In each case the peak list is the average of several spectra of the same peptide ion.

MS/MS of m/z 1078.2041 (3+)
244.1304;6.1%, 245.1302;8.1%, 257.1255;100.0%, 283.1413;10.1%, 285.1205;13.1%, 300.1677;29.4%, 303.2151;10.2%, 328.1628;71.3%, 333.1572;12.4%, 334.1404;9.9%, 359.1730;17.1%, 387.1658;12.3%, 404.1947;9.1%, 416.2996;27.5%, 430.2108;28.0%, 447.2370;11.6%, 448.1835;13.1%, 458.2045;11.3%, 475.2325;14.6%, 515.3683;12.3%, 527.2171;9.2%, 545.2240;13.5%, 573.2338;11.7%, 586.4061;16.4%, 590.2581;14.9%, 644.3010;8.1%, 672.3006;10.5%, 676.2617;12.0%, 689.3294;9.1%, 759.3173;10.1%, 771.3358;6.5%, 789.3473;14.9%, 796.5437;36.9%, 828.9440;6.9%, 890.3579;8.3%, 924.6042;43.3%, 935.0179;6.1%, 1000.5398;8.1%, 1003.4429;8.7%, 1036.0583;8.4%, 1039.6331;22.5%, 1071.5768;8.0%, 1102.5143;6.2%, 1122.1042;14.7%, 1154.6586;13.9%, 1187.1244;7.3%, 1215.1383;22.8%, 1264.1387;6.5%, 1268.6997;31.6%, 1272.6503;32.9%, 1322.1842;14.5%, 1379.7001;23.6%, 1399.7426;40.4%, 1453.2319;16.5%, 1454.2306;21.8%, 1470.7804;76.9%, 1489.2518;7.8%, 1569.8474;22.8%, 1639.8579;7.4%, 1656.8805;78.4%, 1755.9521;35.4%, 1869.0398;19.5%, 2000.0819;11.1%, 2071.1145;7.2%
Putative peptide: AANAFDVDGETAAMLVSVAMNDDQPIAVLKR
Confidence in the match: secure
Modifications: none; Theoretical neutral mass: 3231.5904 Da; From protein: Multiphosphoryl transfer protein (fruB, P69811); Residues: 220-250; Taxon: Escherichia coli; Order not fixed by the main ion series: A1-N3, G9-E10, P25-I26, K30-R31
Assigned peaks: 244.1304 is int. TAA, 245.1302 is int. ML, 257.1255 is b3, 300.1677 is a4, 303.2151 is y2, 328.1628 is b4, 333.1572 is int. NAF, 334.1404 is int. AFD, 404.1947 is int. ANAF, 416.2996 is y3, 447.2370 is a5, 448.1835 is int. NAFD, 458.2045 is b5-NH3, 475.2325 is b5, 515.3683 is y4, 573.2338 is b6-NH3, 586.4061 is y5, 590.2581 is b6, 672.3006 is b7-NH3, 689.3294 is b7, 796.5437 is y7, 828.9440 is y15(2+), 924.6042 is y8, 935.0179 is y17(2+), 1000.5398 is y18(2+), 1036.0583 is y19(2+), 1039.6331 is y9, 1071.5768 is y20(2+), 1122.1042 is y21(2+), 1154.6586 is y10, 1215.1383 is y23(2+), 1264.1387 is y24-NH3(2+), 1268.6997 is y11, 1272.6503 is y24(2+), 1322.1842 is y25(2+), 1379.7001 is y26(2+), 1399.7426 is y12, 1453.2319 is y27(2+), 1470.7804 is y13, 1569.8474 is y14, 1639.8579 is y15-NH3, 1656.8805 is y15, 1755.9521 is y16, 1869.0398 is y17, 2000.0819 is y18, 2071.1145 is y19

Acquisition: The sample derives from Escherichia coli. Method used for fragmentation: HCD.